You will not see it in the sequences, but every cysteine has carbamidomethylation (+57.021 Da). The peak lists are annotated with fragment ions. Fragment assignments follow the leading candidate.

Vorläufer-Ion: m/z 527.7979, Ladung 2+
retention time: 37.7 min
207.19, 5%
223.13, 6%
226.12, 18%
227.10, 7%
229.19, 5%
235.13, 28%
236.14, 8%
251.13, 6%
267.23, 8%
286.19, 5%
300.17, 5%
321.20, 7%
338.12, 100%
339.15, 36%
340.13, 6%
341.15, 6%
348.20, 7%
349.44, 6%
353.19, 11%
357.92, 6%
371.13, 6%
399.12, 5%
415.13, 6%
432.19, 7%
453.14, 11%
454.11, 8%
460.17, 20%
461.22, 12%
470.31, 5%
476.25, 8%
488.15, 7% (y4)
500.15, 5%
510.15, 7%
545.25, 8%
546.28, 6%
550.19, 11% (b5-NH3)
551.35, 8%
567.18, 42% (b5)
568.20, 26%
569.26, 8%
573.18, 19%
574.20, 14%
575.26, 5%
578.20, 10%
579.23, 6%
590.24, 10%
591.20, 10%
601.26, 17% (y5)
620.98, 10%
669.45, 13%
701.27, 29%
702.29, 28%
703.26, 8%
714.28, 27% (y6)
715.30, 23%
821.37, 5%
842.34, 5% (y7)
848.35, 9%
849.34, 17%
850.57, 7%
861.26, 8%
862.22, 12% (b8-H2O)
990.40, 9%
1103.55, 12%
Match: DPQIIEIAR
Probability correct: 0.95
Other candidates: none close
PTMs: none
Intensity explained: 15%
Cleavages seen: 4 of 8
Organism: Bacillus subtilis
Neutral mass: 1053.581 Da
Stretches of unproven order: D1-P2, E6-R9

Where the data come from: The analysed material came from Bacillus subtilis subsp. subtilis NCIB 3610 = ATCC 6051 = DSM 10. Recorded for this sample: strain: NCIB 3610; material: pellicle biofilm cells; time: 28 h. Protein cleavage by trypsin. For these spectra the fragmentation method was HCD. Expect fragment mass errors of up to 0.5 m/z.